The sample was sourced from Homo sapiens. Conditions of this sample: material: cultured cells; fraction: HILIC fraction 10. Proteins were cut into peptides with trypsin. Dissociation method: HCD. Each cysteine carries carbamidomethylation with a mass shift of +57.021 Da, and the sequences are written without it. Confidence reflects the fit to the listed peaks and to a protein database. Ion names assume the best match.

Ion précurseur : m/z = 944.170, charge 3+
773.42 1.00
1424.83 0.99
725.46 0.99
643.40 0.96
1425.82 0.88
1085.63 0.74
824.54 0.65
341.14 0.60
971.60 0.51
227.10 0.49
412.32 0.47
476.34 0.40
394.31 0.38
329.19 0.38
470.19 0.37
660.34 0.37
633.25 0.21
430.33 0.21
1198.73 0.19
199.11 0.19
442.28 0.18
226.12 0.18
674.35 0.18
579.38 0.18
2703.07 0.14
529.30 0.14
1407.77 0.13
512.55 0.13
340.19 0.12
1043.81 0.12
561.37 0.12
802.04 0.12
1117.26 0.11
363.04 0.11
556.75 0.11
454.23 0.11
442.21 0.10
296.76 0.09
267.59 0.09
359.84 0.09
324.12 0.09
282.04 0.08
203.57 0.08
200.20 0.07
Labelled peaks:
  329.19 y3
  442.28 y4
  725.46 y7
  824.54 y8
  971.60 y9
  1085.63 y10
  1198.73 y11
  1424.83 y13
  529.30 b5
  660.34 b6
  773.42 b7
  199.11 int PE-CO
  226.12 int PQ
  227.10 int PE
  340.19 int PEI
  341.14 int PQD
  454.23 int IPQD
  470.19 int PQDE
  633.25 int PQDEY
Leading candidate: VSDKVMIPQDEYPEINFVGLLIGPR via the M+1 peak
Reliability: strong, 90%
Other candidates: n/a
Elemental formula: C129H205N31O38S; Monoisotopic mass: 2828.4783 Da; Matched intensity: 61%; Backbone bonds with an ion: 11 of 24; Order not shown by the fragments: V1-V5, P8-Y12, P13-E14, G19-L21, G23-R25